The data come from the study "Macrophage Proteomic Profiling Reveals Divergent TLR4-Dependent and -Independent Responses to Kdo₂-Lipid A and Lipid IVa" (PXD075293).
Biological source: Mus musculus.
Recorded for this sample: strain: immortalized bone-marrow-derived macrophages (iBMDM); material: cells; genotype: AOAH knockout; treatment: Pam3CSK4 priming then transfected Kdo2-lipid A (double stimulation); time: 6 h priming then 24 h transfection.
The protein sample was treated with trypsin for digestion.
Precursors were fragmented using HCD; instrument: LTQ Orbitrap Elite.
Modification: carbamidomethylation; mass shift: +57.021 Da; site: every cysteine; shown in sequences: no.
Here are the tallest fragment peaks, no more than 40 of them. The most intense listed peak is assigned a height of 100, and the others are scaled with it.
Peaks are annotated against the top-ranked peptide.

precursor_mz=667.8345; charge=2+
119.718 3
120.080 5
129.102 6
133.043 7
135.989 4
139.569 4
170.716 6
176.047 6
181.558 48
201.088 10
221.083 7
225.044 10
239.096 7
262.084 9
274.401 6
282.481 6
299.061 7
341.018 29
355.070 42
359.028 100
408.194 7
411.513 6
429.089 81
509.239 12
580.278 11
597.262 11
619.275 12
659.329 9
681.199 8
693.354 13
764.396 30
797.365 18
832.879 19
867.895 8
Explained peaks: y3 +NM[Oxidation]K 408.194 | y4 +T 509.239 | y5 +A 580.278 | y6 +L 693.354 | y7 +A 764.396 | b2 +AE 201.088 | y1-H2O 129.102 | p-NH3 2+ 659.329
Assignment: AEEQLALATNM[Oxidation]K
Certainty: 99%
Not ruled out: none close
PTMs: oxidation on M11 | Molecular formula: C55H95N15O21S | Calculated monoisotopic mass: 1333.6548 Da | Precursor error: -0.2 ppm | Cleavages seen: 6 of 11 | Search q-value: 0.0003 | Species: Mus musculus | Precursor neutral mass: 1333.654 Da | Order not shown by the fragments: A1-E2, E3-L5, N10-K12